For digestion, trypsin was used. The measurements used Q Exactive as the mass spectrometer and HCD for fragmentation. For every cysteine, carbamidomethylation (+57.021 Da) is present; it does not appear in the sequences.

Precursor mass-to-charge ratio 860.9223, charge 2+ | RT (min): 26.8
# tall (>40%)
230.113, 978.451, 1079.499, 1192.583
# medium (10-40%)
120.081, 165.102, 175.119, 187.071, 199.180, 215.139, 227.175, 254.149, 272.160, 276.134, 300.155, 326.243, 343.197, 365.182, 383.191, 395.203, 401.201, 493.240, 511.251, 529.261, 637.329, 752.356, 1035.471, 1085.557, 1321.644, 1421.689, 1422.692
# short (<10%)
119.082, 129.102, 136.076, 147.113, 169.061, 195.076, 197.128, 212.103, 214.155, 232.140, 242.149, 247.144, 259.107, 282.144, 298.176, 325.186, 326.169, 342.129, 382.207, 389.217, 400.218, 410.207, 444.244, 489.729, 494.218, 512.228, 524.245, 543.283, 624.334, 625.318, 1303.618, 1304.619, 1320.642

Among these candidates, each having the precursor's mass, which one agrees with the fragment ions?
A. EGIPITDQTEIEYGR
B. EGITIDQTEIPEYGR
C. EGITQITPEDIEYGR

The answer is C. How many b and y ions match? 8 for A, 9 for B and 16 for C.

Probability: 0.99
Fragment ions: 978.451 (y_8); 1079.499 (y_9); 230.113 (internal-TQ); 1192.583 (y_10); 637.329 (y_5); 383.191 (b_4-H2O); 187.071 (b_2); 395.203 (y_3); 300.155 (b_3); 511.251 (b_5-H2O); 215.139 (internal-IT); 343.197 (internal-ITQ); 1321.644 (y_11+i); 1422.692 (y_12+i); 1421.689 (y_12); 272.160 (a_3); 752.356 (y_6); 529.261 (b_5); 175.119 (y_1); 401.201 (b_4); 1320.642 (y_11); 212.103 (internal-TQ-H2O); 1304.619 (y_11-NH3+i); 342.129 (internal-PED); 136.076 (imm(Y)); 524.245 (y_4); 282.144 (b_3-H2O); 1303.618 (y_11-NH3); 232.140 (y_2); 197.128 (internal-IT-H2O); 325.186 (internal-ITQ-H2O); 400.218 (internal-GITQ); 169.061 (b_2-H2O); 242.149 (internal-QI); 444.244 (internal-TQIT); 214.155 (internal-QI-CO); 489.729 (y_8(2+)); 624.334 (b_6-H2O); 625.318 (b_6-NH3)